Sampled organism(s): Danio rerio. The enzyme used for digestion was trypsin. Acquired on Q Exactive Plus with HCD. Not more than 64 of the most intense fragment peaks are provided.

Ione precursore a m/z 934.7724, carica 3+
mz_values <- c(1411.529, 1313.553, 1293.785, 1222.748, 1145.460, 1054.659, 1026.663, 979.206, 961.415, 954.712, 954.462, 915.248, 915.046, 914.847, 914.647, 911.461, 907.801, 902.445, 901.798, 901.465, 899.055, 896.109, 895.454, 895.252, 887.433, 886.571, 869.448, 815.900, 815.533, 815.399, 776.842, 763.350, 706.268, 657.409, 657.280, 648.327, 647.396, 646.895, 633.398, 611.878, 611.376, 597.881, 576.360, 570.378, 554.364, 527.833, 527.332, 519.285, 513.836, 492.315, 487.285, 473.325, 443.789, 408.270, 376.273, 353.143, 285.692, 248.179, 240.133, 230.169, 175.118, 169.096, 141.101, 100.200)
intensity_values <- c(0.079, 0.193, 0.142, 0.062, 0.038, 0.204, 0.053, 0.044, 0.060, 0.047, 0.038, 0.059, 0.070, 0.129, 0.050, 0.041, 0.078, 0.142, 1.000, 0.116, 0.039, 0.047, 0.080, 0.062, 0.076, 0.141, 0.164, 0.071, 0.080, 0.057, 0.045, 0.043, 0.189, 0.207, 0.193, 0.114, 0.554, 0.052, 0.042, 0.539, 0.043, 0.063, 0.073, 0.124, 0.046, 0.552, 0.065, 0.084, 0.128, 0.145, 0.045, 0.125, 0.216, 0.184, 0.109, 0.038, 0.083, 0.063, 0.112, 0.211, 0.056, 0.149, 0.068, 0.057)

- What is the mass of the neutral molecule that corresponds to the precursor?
  Take the m/z, subtract 1.00728, multiply what remains by 3, and you get 2801.295 Da.

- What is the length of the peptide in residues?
  22 amino acid residues.

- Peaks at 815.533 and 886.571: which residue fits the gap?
  Here the gap is 71.038, a match for alanine (A) with its residue mass of 71.037.

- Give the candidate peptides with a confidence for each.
  [TMT6plex]-K[TMT6plex]VEAPAPAAPAS[Phospho]DS[Phospho]EDEGSLSR
Certainty: 99%

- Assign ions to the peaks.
  141.101 internal AP-CO, 169.096 internal AP, 175.118 y1+, 230.169 cleaved tag, 240.133 internal APA, 408.270 b3++, 443.789 b4++, 492.315 b5++, 519.285 y5+, 527.833 b6++, 576.360 b7++, 611.878 b8++, 647.396 b9++, 648.327 y6+, 706.268 y13-H3PO4++, 763.350 y7+, 815.533 b3+, 886.571 b4+, 961.415 y9-H3PO4+, 1026.663 a6+, 1054.659 b6+, 1222.748 b8+, 1293.785 b9+, 1411.529 y13-H3PO4+

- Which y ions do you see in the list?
  y1, y5, y6 and y7.